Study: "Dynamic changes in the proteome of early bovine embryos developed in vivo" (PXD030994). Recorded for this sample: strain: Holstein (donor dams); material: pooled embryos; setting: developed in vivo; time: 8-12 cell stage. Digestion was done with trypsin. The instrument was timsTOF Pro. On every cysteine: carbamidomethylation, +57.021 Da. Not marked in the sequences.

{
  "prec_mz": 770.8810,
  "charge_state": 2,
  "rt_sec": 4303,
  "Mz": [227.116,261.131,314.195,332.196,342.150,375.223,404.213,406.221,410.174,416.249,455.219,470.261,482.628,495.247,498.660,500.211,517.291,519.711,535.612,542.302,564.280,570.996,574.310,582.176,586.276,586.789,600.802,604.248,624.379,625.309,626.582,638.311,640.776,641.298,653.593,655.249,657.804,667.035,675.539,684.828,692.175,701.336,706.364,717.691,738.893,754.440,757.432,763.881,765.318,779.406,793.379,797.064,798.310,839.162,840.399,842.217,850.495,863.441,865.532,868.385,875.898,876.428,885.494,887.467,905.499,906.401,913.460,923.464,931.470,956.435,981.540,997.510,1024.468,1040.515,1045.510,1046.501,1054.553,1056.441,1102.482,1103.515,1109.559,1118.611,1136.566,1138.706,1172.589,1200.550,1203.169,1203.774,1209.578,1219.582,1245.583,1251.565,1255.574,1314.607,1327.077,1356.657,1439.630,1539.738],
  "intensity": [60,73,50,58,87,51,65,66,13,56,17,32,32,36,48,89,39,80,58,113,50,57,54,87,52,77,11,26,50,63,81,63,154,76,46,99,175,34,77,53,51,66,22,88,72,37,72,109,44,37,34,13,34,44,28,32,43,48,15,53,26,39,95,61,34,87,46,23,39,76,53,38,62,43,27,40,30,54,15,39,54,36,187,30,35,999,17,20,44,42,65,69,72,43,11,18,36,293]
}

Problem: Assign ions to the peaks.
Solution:
y4	404.21
y5	517.29
y11^2	657.80
prec-64^2	738.89
y7	793.38
y8	956.44
b8	1024.47
y9	1103.52
y10-64	1136.57
y10	1200.55
y11	1314.61

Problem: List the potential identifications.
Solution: ILNPFYM[Oxidation]EIAADK, 99%

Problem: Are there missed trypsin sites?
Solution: There are none.

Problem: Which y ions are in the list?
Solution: y4, y5, y7, y8, y9, y10 and y11.

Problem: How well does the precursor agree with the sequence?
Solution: From the calculated m/z, 770.8894, an error of -10.9 ppm follows.